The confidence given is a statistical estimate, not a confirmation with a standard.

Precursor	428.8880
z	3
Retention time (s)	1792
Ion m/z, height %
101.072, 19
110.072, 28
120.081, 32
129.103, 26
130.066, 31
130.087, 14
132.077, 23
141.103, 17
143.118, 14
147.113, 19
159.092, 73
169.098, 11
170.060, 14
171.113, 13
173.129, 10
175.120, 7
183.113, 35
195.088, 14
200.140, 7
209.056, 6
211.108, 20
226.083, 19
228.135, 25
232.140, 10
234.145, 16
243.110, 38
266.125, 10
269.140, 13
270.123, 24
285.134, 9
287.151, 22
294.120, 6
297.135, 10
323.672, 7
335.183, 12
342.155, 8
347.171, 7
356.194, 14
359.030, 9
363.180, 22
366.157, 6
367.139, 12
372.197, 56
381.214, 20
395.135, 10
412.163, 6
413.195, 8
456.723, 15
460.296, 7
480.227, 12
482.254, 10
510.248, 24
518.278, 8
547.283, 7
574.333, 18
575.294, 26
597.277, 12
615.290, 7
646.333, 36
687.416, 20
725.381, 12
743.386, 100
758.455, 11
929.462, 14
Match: LNQWPAGHFSK, probability 99%
Mods: none | Molecular formula: C60H85N17O15 | Theoretical neutral mass: 1283.6411 Da | Precursor mass error: +0.8 ppm | Intensity explained: 65% | Order not fixed by the main ion series: L1-N2
What each peak is: 101.072: Imm-Q, 110.072: Imm-H, 120.081: Imm-F, 129.103: y1-H2O, 130.087: y1-NH3, 141.103: int. PA-CO, 147.113: y1, 159.092: Imm-W, 169.098: int. PA, 195.088: int. GH, 200.140: a2, 211.108: b2-NH3, 228.135: b2, 234.145: y2, 243.110: int. NQ, 266.125: int. AGH, 285.134: int. HF, 323.672: y6++, 342.155: int. GHF, 356.194: b3, 363.180: int. PAGH, 372.197: y7++, 381.214: y3, 413.195: int. AGHF, 456.723: y8-NH3++, 510.248: int. PAGHF, 518.278: y4, 575.294: y5, 597.277: int. PAGHFS, 646.333: y6, 725.381: y7-H2O, 743.386: y7, 929.462: y8

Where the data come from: Sample: Fusarium graminearum. Conditions of this sample: extract: stress granule-enriched fraction. Protease: trypsin. The peptides were measured on Q Exactive.